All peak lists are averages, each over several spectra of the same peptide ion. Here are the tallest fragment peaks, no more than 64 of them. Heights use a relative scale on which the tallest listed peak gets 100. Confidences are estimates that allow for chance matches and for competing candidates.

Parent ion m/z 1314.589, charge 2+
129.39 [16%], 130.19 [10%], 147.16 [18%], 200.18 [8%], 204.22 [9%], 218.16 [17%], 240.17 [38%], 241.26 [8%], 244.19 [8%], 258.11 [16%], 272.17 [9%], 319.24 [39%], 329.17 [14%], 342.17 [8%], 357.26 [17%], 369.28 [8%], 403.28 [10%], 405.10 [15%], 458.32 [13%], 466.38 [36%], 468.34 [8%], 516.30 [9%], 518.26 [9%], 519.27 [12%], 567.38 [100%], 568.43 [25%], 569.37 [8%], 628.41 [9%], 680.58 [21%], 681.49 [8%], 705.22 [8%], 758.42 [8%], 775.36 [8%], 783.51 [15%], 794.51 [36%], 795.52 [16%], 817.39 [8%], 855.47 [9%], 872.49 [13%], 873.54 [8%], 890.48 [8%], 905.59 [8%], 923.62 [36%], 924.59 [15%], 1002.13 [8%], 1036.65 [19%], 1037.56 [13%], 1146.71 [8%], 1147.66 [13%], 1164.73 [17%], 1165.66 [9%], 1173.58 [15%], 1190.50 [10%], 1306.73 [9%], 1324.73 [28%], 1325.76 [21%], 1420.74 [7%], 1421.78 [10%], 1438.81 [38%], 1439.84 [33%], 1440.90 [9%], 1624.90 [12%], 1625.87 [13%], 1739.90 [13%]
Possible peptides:
1. GSLVEC[+57.0215]EDNWNC[+57.0215]QLENITFTAK - 99%
Mods: carbamidomethylation on C6 and carbamidomethylation on C12 | Molecular formula: C111H170N30O40S2 | Monoisotopic mass: 2627.1632 Da | Explained intensity: 78% | Bond coverage: 17 of 21 | Residues whose order the peaks leave open: G1-L3, E5-E7
Peak annotations: 147.16: y1; 200.18: y2-H2O; 218.16: y2; 240.17: b3-H2O; 258.11: b3; 319.24: y3; 357.26: b4; 458.32: a5; 466.38: y4; 468.34: b5-H2O; 567.38: y5; 568.43: y5 13C; 628.41: b6-H2O; 680.58: y6; 681.49: y6 13C; 775.36: b7; 794.51: y7; 795.52: y7 13C; 872.49: b8-H2O; 873.54: b8-H2O 13C; 890.48: b8; 905.59: y8-H2O; 923.62: y8; 924.59: y8 13C; 1036.65: y9; 1037.56: y9 13C; 1146.71: y10-H2O; 1147.66: y10-NH3; 1164.73: y10; 1165.66: y10 13C; 1173.58: b10-NH3; 1190.50: b10; 1306.73: y11-H2O; 1324.73: y11; 1325.76: y11 13C; 1420.74: y12-H2O; 1421.78: y12-NH3; 1438.81: y12; 1439.84: y12 13C; 1624.90: y13; 1625.87: y13 13C

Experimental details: Organism of origin: Zea mays. Spectra were acquired by HCD fragmentation. The fragment scans are low resolution (about ±0.5 m/z).